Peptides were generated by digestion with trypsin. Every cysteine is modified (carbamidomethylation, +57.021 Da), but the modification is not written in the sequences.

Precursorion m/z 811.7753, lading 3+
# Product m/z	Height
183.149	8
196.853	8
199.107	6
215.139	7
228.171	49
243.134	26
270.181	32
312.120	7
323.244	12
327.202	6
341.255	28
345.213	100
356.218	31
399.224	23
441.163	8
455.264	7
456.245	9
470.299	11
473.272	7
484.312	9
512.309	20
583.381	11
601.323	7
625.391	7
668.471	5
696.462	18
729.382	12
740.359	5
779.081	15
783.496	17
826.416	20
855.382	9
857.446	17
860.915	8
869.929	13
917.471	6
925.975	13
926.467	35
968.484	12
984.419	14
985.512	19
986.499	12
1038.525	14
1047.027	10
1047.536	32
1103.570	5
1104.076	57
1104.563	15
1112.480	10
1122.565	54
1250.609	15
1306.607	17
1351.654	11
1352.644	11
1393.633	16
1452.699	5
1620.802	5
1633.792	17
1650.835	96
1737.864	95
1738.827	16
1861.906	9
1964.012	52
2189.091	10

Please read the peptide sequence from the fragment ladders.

Precursor record: m/z 811.7753 | charge 3+ | neutral mass 2432.304 Da.

y series, C-terminal end first, starting from the mass of water plus a proton (19.018):
y 345.213: +326.195 = residues left unassigned
y 473.272: +128.059 = Q
y 601.323: +128.051 = Q
y 729.382: +128.059 = Q
y 857.446: +128.064 = Q
y 985.512: +128.066 = Q
y 1122.565: +137.053 = H
y 1250.609: +128.044 = Q
y 1351.654: +101.045 = T
y 1452.699: +101.045 = T
y 1964.012: +511.313 = residues left unassigned
From the final y ion to the whole peptide (MH+): 469.30 = residues left unassigned

b series, N-terminal end first, starting from the mass of a proton (1.007):
b2 228.171: +227.164 = a gap consistent with K + V
b3 341.255: +113.084 = L/I
b4 470.299: +129.044 = E
b5 583.381: +113.082 = L/I
b6 696.462: +113.081 = L/I
b7 783.496: +87.034 = S

Joining the ladders at b 783.496 and y 1452.699: 198.12 = a mass that would fit V + V

Result: (227.164 Da)LELLS(198.12 Da)TTQHQQQQQ(326.195 Da), incomplete where a mass is shown. Read L as L or I.

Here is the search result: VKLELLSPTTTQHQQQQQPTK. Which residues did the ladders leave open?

Gap 227.164 -> VK (227.163)
Gap 198.12 -> PT (198.100)
Gap 326.195 -> PTK (326.195)
The whole peptide comes to 2432.302 Da, against 2432.304 measured.

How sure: 99%
Interpreted peaks: 345.213 y3; 1650.835 y14; 1737.864 y15; 1122.565 y9; 1964.012 y17; 228.171 b2; 356.218 internal LEL; 341.255 b3; 243.134 internal LE; 399.224 internal LSPT; 985.512 y8; 696.462 b6; 1633.792 y14-NH3; 857.446 y7; 783.496 b7; 1104.563 y9-H2O; 1250.609 y10; 1038.525 y18-NH3^2; 925.975 y16^2; 729.382 y6; 323.244 b3-H2O; 968.484 y8-NH3; 470.299 b4; 583.381 b5; 1351.654 y11; 2189.091 y19-NH3; 1047.027 y18^2; 456.245 y4-NH3; 484.312 internal KLEL; 860.915 y15-NH3^2; 473.272 y4; 455.264 y4-H2O; 601.323 y5; 215.139 internal LE-CO; 917.471 y16-NH3^2; 199.107 internal PT; 327.202 y3-H2O; 1103.570 y19^2; 1452.699 y12; 668.471 a6